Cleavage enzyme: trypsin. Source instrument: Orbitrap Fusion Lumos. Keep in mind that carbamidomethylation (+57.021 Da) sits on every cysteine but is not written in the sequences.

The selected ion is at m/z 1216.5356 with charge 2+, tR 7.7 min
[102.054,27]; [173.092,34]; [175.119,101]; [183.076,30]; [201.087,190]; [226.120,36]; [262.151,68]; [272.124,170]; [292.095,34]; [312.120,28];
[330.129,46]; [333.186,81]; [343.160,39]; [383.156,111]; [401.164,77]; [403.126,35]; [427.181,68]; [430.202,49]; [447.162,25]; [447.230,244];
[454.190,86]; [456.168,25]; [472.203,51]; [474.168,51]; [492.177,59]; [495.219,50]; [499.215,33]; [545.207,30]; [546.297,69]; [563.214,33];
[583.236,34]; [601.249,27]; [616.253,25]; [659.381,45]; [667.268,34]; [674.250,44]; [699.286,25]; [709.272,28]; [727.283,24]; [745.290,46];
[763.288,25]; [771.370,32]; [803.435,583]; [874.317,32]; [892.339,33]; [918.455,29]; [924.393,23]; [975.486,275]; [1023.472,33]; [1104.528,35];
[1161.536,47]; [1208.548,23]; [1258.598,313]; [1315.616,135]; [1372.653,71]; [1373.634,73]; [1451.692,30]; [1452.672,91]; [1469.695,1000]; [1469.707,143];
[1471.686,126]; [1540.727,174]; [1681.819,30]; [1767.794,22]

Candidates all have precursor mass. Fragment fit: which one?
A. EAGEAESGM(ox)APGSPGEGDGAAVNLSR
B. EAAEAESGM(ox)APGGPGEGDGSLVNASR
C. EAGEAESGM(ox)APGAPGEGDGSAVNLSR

(B)

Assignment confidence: high, 99%
Peaks accounted for:
* 102.054 = a1
* 173.092 = a2
* 175.119 = y1
* 183.076 = b2-H2O
* 201.087 = b2
* 226.120 = internal-APG
* 262.151 = y2
* 272.124 = b3
* 292.095 = internal-SGM(ox)
* 312.120 = internal-EAE-H2O
* 330.129 = internal-EAE
* 333.186 = y3
* 343.160 = internal-AAEA
* 383.156 = b4-H2O
* 401.164 = b4
* 430.202 = y4-NH3
* 447.230 = y4
* 454.190 = b5-H2O
* 456.168 = internal-PGEGD
* 472.203 = b5
* 495.219 = internal-PGGPGE
* 546.297 = y5
* 583.236 = b6-H2O
* 601.249 = b6
* 659.381 = y6
* 727.283 = b8-H2O
* 745.290 = b8
* 803.435 = y8
* 874.317 = b9-H2O
* 892.339 = b9
* 918.455 = y9
* 975.486 = y10
* 1104.528 = y11
* 1161.536 = y12
* 1258.598 = y13
* 1315.616 = y14
* 1372.653 = y15
* 1451.692 = y16-H2O
* 1452.672 = y16-NH3
* 1469.695 = y16
* 1540.727 = y17